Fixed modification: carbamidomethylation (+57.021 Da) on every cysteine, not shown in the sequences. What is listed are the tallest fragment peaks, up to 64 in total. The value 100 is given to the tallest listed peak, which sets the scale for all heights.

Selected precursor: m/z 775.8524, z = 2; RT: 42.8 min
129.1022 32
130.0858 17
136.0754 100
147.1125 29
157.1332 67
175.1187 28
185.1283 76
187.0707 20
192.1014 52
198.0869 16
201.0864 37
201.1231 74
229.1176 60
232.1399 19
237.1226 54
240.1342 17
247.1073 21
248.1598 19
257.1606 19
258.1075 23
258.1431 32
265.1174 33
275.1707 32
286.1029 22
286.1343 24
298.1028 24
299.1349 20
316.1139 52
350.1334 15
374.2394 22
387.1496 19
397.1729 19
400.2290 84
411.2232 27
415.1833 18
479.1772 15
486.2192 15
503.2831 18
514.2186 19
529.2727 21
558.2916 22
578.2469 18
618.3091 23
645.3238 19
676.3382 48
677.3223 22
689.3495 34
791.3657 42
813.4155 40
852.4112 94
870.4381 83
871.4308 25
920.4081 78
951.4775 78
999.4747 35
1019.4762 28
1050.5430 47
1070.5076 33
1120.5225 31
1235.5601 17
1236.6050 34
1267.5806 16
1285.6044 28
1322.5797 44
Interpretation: VESDTVEDFEPAGR (0.99)
PTMs: none
Precursor error: +0.4 ppm
Bonds covered: 11 of 13
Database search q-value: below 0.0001
Protein match: SET domain-containing protein (PANT1444_LOCUS20556, A0A7S0I520)
Residues: 79-92
Measured neutral mass: 1549.690 Da
Labelled peaks:
129.1022 32 n/a
130.0858 17 n/a
136.0754 100 n/a
147.1125 29 n/a
157.1332 67 n/a
175.1187 28 y1
185.1283 76 n/a
187.0707 20 n/a
192.1014 52 n/a
198.0869 16 n/a
201.0864 37 n/a
201.1231 74 a2
229.1176 60 b2
232.1399 19 y2
237.1226 54 n/a
240.1342 17 n/a
247.1073 21 n/a
248.1598 19 n/a
257.1606 19 n/a
258.1075 23 n/a
258.1431 32 n/a
265.1174 33 n/a
275.1707 32 n/a
286.1029 22 n/a
286.1343 24 n/a
298.1028 24 n/a
299.1349 20 n/a
316.1139 52 n/a
350.1334 15 n/a
374.2394 22 n/a
387.1496 19 n/a
397.1729 19 n/a
400.2290 84 y4
411.2232 27 n/a
415.1833 18 n/a
479.1772 15 n/a
486.2192 15 n/a
503.2831 18 n/a
514.2186 19 n/a
529.2727 21 y5
558.2916 22 n/a
578.2469 18 n/a
618.3091 23 n/a
645.3238 19 n/a
676.3382 48 y6
677.3223 22 n/a
689.3495 34 n/a
791.3657 42 y7
813.4155 40 n/a
852.4112 94 n/a
870.4381 83 n/a
871.4308 25 n/a
920.4081 78 y8
951.4775 78 n/a
999.4747 35 n/a
1019.4762 28 y9
1050.5430 47 n/a
1070.5076 33 n/a
1120.5225 31 y10
1235.5601 17 y11
1236.6050 34 n/a
1267.5806 16 n/a
1285.6044 28 n/a
1322.5797 44 y12

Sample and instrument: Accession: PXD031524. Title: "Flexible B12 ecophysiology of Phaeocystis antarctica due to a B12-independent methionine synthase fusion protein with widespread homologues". Organism(s): Phaeocystis antarctica. The protein sample was treated with trypsin for digestion. What were the spectra measured on? Q Exactive.